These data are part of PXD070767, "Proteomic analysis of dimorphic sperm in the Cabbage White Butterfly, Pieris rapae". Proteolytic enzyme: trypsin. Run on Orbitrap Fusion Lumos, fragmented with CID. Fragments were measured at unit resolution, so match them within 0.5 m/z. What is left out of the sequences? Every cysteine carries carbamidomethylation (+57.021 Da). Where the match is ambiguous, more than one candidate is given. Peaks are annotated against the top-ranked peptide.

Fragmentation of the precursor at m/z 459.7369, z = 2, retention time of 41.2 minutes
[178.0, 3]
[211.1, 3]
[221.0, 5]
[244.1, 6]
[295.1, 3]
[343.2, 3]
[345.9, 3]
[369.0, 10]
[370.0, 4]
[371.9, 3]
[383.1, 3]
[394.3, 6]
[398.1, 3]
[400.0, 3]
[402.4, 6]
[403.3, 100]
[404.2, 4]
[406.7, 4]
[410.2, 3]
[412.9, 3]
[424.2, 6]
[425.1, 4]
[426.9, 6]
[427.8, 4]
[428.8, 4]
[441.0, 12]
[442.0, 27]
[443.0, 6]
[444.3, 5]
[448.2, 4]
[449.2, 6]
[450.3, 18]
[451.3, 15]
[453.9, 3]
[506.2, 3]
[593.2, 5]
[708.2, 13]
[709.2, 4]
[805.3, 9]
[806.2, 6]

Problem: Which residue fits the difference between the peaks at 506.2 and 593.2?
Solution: A difference of 87.0 is observed; it matches serine (S), residue mass 87.0.

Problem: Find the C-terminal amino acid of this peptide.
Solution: Arginine [R].

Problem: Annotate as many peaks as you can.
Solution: y3 = 343.2, y4 = 506.2, y5 = 593.2, y6 = 708.2, y7 = 805.3, y7++ = 403.3, b2 = 211.1, prec-H2O++ = 450.3, y6 iso1 = 709.2, y7 iso1 = 806.2

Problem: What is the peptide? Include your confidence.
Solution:
- IPDSYAPR | good

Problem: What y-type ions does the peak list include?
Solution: y3, y4, y5, y6 and y7.

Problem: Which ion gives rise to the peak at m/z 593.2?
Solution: m/z 593.2 corresponds to y5, i.e. the last 5 residues (SYAPR), charge 1+.